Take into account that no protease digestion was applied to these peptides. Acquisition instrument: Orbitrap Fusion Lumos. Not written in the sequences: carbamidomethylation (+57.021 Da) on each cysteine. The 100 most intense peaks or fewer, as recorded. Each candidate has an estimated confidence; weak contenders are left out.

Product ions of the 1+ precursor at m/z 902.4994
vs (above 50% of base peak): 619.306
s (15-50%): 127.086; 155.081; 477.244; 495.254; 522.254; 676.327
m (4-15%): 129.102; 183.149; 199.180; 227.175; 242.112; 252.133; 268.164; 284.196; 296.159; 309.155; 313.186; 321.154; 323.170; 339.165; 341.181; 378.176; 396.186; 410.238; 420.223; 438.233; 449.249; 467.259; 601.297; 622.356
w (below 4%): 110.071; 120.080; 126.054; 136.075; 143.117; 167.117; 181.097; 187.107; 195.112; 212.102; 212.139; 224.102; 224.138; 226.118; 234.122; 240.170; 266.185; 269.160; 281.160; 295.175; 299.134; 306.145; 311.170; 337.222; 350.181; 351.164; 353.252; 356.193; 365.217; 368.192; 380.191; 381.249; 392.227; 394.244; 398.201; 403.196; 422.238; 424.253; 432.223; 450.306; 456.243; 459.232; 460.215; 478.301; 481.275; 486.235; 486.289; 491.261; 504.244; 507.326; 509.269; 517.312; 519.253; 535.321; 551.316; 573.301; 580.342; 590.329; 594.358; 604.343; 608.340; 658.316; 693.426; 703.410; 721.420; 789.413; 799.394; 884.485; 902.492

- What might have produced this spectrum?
    ILGPPGSVY	near certain

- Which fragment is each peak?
  136.075 → immonium Y
199.180 → a2+
224.102 → int PGS-H2O
227.175 → b2+
242.112 → int PGS
252.133 → int GPP
268.164 → int LGP
284.196 → b3+
309.155 → int GPPG
339.165 → int PPGS
341.181 → int PGSV
353.252 → a4+
365.217 → int LGPP
381.249 → b4+
438.233 → int PPGSV
450.306 → a5+
478.301 → b5+
504.244 → y5-H2O+
507.326 → a6+
517.312 → b6-H2O+
522.254 → y5+
535.321 → b6+
594.358 → a7+
601.297 → y6-H2O+
604.343 → b7-H2O+
619.306 → y6+
622.356 → b7+
658.316 → y7-H2O+
676.327 → y7+
693.426 → a8+
703.410 → b8-H2O+
721.420 → b8+
789.413 → y8+
884.485 → precursor-H2O+
902.492 → precursor+

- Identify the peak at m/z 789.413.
  The peak at m/z 789.413 belongs to y8+, i.e. the last 8 residues (LGPPGSVY), charge 1+.